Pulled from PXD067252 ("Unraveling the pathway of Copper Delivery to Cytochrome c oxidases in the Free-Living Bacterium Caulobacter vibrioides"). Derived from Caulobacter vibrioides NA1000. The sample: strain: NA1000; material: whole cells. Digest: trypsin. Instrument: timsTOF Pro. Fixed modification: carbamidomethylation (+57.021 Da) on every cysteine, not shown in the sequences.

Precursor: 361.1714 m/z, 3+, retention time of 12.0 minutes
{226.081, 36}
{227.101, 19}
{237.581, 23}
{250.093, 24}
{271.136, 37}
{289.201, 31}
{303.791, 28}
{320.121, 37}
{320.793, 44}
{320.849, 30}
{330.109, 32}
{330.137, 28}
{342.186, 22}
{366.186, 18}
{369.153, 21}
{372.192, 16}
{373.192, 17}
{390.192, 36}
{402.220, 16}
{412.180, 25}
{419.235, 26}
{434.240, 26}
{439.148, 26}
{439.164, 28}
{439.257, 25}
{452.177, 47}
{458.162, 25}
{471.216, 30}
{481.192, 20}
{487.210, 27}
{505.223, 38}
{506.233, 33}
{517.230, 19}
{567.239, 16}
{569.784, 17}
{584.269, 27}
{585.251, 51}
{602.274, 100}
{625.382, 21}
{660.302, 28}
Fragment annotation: 390.192: y3+ | 505.223: y4+ | 602.274: y5+ | 372.192: y3-H2O+ | 487.210: y4-H2O+ | 584.269: y5-H2O+ | 585.251: y5-NH3+
Match: YMGKPDENK
Assignment confidence: 90%
Molecular formula: C46H72N12O16S
Theoretical neutral mass: 1080.4910 Da
Error: +1.3 ppm
Intensity explained: 25%
Cleavages seen: 3 of 8
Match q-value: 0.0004
Observed mass: 1080.492 Da
Order not shown by the fragments: Y1-K4, E7-K9